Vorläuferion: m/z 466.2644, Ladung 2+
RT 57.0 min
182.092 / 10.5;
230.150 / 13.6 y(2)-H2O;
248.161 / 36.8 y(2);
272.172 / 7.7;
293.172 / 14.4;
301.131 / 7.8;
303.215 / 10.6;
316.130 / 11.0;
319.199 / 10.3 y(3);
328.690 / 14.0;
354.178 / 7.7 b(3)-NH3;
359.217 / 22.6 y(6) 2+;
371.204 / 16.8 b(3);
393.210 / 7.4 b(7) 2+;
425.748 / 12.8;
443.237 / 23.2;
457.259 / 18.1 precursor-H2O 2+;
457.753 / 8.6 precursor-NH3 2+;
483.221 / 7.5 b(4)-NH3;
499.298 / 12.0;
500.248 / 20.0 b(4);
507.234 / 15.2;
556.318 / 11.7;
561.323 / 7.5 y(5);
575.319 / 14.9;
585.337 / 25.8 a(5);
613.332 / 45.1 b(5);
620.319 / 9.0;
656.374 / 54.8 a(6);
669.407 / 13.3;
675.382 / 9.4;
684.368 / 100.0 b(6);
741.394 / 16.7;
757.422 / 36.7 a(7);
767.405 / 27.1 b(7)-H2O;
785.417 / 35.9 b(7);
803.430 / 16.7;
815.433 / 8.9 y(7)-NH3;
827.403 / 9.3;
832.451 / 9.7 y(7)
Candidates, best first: {"VDRELATK": "99%"}
Mass error: +0.9 ppm; Explained intensity: 68%; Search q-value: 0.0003; From protein: DUF4136 domain-containing protein (CT1519, Q8KCA5); Specificity: one end was not made by the enzyme; Order taken from the database: none

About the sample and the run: The sample originates from Chlorobaculum tepidum TLS. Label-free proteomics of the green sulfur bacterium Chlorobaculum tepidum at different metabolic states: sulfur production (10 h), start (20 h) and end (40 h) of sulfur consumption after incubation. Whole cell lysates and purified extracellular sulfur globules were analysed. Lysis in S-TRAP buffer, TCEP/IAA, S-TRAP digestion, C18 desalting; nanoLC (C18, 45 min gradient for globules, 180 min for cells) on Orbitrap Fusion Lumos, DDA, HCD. Experimental condition: material: whole cell lysate; time: 40 hours post incubation. Digestion of the proteins employed trypsin. Peptide fragmentation: HCD.